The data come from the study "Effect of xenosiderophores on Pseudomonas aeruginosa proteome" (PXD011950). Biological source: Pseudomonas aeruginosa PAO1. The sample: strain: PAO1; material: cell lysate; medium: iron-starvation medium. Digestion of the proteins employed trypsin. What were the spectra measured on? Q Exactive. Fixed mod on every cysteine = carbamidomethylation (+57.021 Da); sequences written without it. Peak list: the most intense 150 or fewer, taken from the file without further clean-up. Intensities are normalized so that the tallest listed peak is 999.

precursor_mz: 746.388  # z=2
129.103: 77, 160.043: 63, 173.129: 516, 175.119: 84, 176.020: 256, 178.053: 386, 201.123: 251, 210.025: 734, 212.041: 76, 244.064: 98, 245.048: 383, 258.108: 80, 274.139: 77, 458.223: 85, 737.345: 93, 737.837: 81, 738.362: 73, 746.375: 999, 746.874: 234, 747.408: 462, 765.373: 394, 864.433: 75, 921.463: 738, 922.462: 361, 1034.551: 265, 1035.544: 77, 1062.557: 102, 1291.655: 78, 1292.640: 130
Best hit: TVADAIGVSESTVSR, 90%
Mods: none
Chemical formula: C61H106N18O25
Monoisotopic mass: 1490.7577 Da
Protein match: Transcriptional regulator (GUL26_20085, A0A263PRW1)
Protein positions: 32-46
Precursor neutral mass: 1490.761 Da
Residues the ladder does not order: T1-V2, A3-A5, S9-S14
Annotated peaks:
  175.119 y1
  765.373 y7
  864.433 y8
  921.463 y9
  1034.551 y10
  1291.655 y13
  201.123 b2
  458.223 b5
  173.129 a2
  258.108 internal ADA
  922.462 y9 isotope